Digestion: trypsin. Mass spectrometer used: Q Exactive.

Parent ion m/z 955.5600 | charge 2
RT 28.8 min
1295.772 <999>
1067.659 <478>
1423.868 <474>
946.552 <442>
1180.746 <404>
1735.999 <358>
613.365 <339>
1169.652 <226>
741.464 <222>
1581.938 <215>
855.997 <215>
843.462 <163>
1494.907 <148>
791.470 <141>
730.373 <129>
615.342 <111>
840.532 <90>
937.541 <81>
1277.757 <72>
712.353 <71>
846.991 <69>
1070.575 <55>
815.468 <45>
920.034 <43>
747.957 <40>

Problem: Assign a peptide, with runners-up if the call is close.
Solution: AKESAKDIINVKPLIDR
Confidence: secure

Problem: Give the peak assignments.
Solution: 613.365 [y5], 615.342 [b6], 730.373 [b7], 741.464 [y6], 747.957 [y13^2], 791.470 [y14^2], 815.468 [a8], 840.532 [y7], 843.462 [b8], 846.991 [y15-18^2], 855.997 [y15^2], 920.034 [y16^2], 937.541 [y8-17], 946.552 [precursor-18^2], 1067.659 [y9], 1070.575 [b10], 1169.652 [b11], 1180.746 [y10], 1277.757 [y11-18], 1295.772 [y11], 1423.868 [y12], 1494.907 [y13], 1581.938 [y14], 1735.999 [b16]

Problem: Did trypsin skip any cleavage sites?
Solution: 2, after K2 and K6.

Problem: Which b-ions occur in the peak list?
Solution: b6, b7, b8, b10, b11 and b16.